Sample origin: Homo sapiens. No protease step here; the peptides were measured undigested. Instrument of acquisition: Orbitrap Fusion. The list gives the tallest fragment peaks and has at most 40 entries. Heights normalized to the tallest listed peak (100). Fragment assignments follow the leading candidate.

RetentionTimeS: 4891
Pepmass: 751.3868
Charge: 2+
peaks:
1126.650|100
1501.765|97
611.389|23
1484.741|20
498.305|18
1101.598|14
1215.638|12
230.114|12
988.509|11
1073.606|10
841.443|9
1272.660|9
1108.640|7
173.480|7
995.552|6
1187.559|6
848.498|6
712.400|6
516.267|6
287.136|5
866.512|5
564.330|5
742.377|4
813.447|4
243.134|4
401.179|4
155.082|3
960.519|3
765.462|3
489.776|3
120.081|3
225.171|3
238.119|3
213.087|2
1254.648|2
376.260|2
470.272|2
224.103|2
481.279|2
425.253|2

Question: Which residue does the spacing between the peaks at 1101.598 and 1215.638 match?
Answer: Difference 114.040, in line with asparagine (N) (residue mass 114.043).

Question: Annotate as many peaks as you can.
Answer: 230.114 [y2 +PN], 287.136 [y3 +G], 401.179 [y4 +N], 470.272 [b4], 712.400 [b6 +LE], 841.443 [b7 +E], 988.509 [b8 +F], 1101.598 [b9 +I], 1215.638 [b10 +N], 1272.660 [b11 +G], 213.087 [y2-NH3], 1254.648 [b11-H2O], 813.447 [a7], 960.519 [a8], 1073.606 [a9], 742.377 [precursor-H2O^2+], 1501.765 [precursor], 120.081 [immonium F]

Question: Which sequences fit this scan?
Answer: RLAELEEFINGPN 99%

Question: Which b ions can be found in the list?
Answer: b4, b6, b7, b8, b9, b10 and b11.

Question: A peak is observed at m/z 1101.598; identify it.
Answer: m/z 1101.598 = b9; the first 9 residues (RLAELEEFI), charge 1+.

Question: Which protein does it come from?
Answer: Clathrin heavy chain 1 (CLTC, Q00610), residues 1182 to 1194.